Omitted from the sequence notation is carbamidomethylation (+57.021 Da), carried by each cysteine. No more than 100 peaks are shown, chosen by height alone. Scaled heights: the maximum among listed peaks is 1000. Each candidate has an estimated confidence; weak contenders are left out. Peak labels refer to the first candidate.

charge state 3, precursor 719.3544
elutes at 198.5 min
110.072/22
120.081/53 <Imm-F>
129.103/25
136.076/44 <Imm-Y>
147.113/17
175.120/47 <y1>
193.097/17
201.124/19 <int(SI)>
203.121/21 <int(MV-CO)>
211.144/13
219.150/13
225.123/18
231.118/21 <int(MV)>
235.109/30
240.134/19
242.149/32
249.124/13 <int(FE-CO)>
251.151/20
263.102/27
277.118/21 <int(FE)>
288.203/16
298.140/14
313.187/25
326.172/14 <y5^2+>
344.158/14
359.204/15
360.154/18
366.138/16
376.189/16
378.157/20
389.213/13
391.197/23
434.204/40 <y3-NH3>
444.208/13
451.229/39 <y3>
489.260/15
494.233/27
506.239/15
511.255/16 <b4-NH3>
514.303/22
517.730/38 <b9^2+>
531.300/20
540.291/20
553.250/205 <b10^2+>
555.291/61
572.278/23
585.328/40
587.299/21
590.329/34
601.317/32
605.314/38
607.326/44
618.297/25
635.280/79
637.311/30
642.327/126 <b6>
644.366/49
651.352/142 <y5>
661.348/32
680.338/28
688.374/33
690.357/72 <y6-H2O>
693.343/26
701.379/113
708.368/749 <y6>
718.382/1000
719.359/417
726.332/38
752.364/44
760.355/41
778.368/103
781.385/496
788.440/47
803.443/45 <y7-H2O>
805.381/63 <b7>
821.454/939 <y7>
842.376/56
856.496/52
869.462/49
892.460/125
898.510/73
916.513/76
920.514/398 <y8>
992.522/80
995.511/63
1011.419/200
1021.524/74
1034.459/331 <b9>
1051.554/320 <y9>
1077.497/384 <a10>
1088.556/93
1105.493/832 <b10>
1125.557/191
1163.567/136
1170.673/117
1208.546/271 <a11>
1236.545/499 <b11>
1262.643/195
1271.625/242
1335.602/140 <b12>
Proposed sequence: LREEGGYDNAMVIGSIFER (firm)
Modified residues: none
Precursor error: +2.1 ppm
Source protein: Selenide, water dikinase (BN1205_079830, V4ZM83)
Organism: Toxoplasma gondii
Precursor neutral mass: 2155.041 Da
Order taken from the database: L1-G6, D8-N9, S15-I16, F17-E18
Apparently also in the isolation window: LQAALEQEHLVDGVVFETLPEHAEAK, 4+, precursor 719.12. Ions: y1 = 147.113; b2 = 242.149; b3 = 313.187; y5 = 555.291; y7 = 781.385; y9 = 995.511; y11 = 1271.625

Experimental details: Species listed for the study: Homo sapiens and Toxoplasma gondii RH. Sample conditions: strain: RH AP2XII-1 mAID / AP2XI-2 mAID; material: infected human foreskin fibroblast cells; genotype: AP2XII-1 and AP2XI-2 conditional double knockdown (auxin-inducible degron); treatment: indole-3-acetic acid (AP2 depletion); time: 48 h; medium: DMEM with 10% fetal bovine serum. Enzyme: trypsin. The instrument used was Q Exactive HF.